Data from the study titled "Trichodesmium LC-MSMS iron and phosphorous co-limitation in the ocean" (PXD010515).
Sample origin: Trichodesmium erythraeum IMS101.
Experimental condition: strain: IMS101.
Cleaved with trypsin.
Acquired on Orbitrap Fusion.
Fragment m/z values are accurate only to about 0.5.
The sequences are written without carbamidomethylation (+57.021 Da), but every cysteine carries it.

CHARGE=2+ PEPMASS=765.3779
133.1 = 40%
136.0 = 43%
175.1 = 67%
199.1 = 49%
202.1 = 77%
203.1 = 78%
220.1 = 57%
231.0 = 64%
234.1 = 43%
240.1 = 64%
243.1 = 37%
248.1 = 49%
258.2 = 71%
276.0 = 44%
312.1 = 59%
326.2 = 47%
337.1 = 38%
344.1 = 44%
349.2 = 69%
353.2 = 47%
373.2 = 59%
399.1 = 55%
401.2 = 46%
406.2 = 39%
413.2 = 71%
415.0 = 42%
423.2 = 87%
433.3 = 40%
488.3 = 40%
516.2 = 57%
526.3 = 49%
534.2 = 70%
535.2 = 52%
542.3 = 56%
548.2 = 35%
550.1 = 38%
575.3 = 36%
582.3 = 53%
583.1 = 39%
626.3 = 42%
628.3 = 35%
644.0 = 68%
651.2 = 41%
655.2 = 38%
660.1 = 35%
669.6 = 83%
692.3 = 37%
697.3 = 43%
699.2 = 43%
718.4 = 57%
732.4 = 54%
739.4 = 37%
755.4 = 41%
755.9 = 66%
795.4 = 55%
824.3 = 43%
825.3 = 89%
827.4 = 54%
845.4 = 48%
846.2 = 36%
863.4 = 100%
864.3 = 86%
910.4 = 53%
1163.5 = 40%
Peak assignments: y1+ 133.1 | y2+ 220.1 | b2+ 258.2 | b4+ 534.2 | b7+ 863.4 | b10+ 1163.5 | b2-H2O+ 240.1 | b3-H2O+ 353.2 | immonium Y 136.0
Match: EKIYSELVSNFSN
Posterior probability: 0.99
Elemental formula: C68H104N16O24
Precursor error: +0.2 ppm
Matched intensity: 16%
Bond coverage: 6 of 12
Protein's organism: Trichodesmium erythraeum
Precursor neutral mass: 1528.741 Da
Residues whose order the peaks leave open: E1-K2, I3-Y4, S5-L7, V8-N10